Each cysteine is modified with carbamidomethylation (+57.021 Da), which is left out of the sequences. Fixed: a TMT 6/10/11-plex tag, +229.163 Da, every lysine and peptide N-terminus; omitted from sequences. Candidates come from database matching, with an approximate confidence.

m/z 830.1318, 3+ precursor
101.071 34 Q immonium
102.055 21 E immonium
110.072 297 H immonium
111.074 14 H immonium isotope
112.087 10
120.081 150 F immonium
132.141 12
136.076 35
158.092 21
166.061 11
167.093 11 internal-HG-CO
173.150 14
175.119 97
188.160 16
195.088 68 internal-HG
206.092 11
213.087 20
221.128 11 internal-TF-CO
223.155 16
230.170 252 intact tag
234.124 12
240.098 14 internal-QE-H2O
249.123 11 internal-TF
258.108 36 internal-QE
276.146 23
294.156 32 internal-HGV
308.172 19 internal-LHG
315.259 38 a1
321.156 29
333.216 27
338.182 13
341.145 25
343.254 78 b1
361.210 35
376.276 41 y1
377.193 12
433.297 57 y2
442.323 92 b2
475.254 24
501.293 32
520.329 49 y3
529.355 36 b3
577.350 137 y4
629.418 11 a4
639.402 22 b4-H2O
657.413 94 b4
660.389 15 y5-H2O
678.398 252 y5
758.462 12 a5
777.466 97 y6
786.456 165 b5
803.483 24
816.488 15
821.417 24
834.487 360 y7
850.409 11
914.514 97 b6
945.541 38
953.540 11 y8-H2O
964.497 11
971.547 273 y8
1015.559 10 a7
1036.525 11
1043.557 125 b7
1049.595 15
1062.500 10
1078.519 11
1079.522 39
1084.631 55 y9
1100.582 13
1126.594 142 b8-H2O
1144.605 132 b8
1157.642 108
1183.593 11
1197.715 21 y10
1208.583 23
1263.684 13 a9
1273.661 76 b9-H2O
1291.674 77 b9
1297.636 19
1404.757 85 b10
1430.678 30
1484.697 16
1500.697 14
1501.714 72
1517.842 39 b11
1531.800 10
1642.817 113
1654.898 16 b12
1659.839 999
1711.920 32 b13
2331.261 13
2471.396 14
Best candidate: IVSQEQETFLLHGVTGSGK (high)
Modifications: only the fixed ones; Elemental formula: C105[13C]8H184N26[15N]2O34; Calculated mass: 2487.3739 Da; Precursor mass error: -0.1 ppm; Explained intensity: 63%; Backbone bonds with an ion: 18 of 18; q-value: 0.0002; Neutral mass: 2487.374 Da; Order taken from the database: none

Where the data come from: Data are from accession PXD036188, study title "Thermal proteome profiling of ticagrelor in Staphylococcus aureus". Sample: Staphylococcus aureus. The sample: tmt mix: ticagrelor doses and temperatures (2D thermal proteome profiling). Protease: trypsin. Which instrument? Q Exactive.